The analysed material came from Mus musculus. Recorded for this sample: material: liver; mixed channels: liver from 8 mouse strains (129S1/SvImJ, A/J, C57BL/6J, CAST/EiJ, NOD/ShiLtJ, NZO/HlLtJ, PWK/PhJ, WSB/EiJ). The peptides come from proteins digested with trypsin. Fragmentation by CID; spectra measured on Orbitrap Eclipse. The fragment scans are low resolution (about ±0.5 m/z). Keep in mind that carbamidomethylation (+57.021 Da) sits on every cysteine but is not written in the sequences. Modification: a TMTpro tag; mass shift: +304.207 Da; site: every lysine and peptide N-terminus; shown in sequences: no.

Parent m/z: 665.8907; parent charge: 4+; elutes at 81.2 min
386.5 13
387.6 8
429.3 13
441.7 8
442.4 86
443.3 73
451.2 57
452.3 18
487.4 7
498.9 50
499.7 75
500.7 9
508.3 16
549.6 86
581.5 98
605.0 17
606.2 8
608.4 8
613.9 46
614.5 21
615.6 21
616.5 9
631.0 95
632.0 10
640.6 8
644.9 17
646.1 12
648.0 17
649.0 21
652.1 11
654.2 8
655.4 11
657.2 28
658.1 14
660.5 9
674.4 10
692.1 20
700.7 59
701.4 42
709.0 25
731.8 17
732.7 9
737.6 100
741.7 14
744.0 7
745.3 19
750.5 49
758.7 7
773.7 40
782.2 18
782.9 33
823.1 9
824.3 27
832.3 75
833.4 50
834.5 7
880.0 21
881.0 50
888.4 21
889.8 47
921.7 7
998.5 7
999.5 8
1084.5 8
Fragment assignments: 451.2 y1, 498.9 y3 2+, 549.6 y4 2+, 613.9 y5 2+, 750.5 y8 2+, 832.3 y9 2+, 998.5 b6, 499.7 b6 2+, 581.5 b7 2+, 631.0 b8 2+, 674.4 b9 2+, 782.9 b11 2+, 889.8 b13 2+, 737.6 b14 3+, 709.0 b10-H2O 2+, 442.4 b1 or y2 2+, 452.3 y1 iso1
Top hit: HSENILYVSSETIKK (prob. 0.99)
Modifications: only the fixed ones; Elemental formula: C101[13C]21H201N23[15N]6O35; Precursor mass error: -1.1 ppm; Protein: Glycine N-acyltransferase (Glyat, Q91XE0); Protein positions: 128-142; Measured neutral mass: 2659.534 Da; Residues the ladder does not order: H1-L6